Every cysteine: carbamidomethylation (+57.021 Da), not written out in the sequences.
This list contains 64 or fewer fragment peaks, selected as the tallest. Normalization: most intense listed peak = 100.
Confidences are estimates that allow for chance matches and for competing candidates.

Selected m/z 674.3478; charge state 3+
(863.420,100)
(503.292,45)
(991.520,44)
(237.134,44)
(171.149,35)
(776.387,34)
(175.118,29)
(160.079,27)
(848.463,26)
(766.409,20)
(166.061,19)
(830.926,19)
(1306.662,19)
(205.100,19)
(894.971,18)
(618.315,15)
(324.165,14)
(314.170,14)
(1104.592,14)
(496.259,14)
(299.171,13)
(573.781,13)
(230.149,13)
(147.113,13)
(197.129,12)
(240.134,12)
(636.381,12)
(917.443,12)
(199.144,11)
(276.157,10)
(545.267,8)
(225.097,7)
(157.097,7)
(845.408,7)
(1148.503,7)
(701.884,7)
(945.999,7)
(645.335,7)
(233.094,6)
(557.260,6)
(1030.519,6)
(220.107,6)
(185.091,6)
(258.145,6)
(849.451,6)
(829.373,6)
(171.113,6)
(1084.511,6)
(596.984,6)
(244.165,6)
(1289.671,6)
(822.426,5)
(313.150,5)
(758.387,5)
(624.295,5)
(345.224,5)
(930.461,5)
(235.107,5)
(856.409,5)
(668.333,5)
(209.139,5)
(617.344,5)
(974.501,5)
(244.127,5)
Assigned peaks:
863.42: y(9)
503.29: y(5)
991.52: y(10)
776.39: y(8)
175.12: y(1)
766.41: y(15)^2
830.93: y(16)^2
205.10: a(2)
894.97: y(17)^2
618.32: y(6)
1104.59: y(11)
496.26: y(10)^2
299.17: LNA internal
230.15: TK internal
240.13: KE-H2O internal
917.44: b(8)
845.41: y(9)-H2O
701.88: y(14)^2
645.34: y(13)^2
233.09: b(2)
1030.52: b(9)
258.15: KE internal
829.37: b(7)-NH3
171.11: LG internal
596.98: y(17)^3
1289.67: y(13)
758.39: y(8)-H2O
345.22: y(3)
668.33: prec-H2O^3
974.50: y(10)-NH3
First choice: MTKEELNALKSTGDGTLGR
Confidence: firm
Other contenders: none in contention
Modifications: none
Neutral mass: 2020.022 Da

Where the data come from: The sample originates from Homo sapiens. Sample details: clinical group: rheumatoid arthritis; material: CD4+ T cells; treatment: tocilizumab; time: 4 months; method: LC-MS/MS Q Exactive. For digestion, trypsin was used. For these spectra the fragmentation method was HCD.